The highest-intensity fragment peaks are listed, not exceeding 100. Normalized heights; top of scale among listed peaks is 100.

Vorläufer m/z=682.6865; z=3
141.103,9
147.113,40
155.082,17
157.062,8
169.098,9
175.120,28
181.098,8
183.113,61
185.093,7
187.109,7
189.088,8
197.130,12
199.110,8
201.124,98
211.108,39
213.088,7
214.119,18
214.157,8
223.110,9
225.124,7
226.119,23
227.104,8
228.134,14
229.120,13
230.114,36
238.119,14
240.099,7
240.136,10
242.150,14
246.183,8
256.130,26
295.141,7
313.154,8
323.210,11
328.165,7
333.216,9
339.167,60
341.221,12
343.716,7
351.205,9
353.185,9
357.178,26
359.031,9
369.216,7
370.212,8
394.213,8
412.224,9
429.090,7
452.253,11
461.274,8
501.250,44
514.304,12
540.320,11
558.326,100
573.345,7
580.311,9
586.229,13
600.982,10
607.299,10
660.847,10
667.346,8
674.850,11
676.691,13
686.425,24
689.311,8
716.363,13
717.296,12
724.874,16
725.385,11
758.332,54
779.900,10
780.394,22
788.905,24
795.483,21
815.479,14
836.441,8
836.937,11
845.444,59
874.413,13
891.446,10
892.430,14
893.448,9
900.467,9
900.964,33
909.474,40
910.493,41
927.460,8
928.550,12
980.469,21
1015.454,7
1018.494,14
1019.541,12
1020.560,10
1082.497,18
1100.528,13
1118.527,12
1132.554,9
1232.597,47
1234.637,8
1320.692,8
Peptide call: EVQLQQSGPELEKPGASVK + a sodium ion in place of a proton (+21.982 Da) (site open) (90%)
Observed mass: 2045.038 Da
Peak labels:
147.113	y(1)
246.183	y(2)
333.216	y(3)
461.274	y(5)
558.326	y(6)
686.425	y(7)
343.716	y(7)^2+
928.550	y(9)
1320.692	y(13)
660.847	y(13)^2+
724.874	y(14)^2+
788.905	y(15)^2+
845.444	y(16)^2+
909.474	y(17)^2+
229.120	b(2)
357.178	b(3)
1118.527	b(10)
540.320	y(6)-H2O
716.363	y(14)-NH3^2+
779.900	y(15)-H2O^2+
780.394	y(15)-NH3^2+
836.441	y(16)-H2O^2+
836.937	y(16)-NH3^2+
900.467	y(17)-H2O^2+
900.964	y(17)-NH3^2+
211.108	b(2)-H2O
339.167	b(3)-H2O
452.253	b(4)-H2O
580.311	b(5)-H2O
892.430	b(17)-NH3^2+
201.124	a(2)
676.691	parent-H2O^3+
155.082	int. GP
169.098	int. SV-H2O
187.109	int. SV
214.157	int. QL-CO
226.119	int. PGA
228.134	int. VQ
242.150	int. QL
313.154	int. PGAS
341.221	int. VQL
370.212	int. QLQ
412.224	int. EKPG

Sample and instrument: The digesting enzyme was trypsin. These are HCD spectra acquired on Q Exactive HF.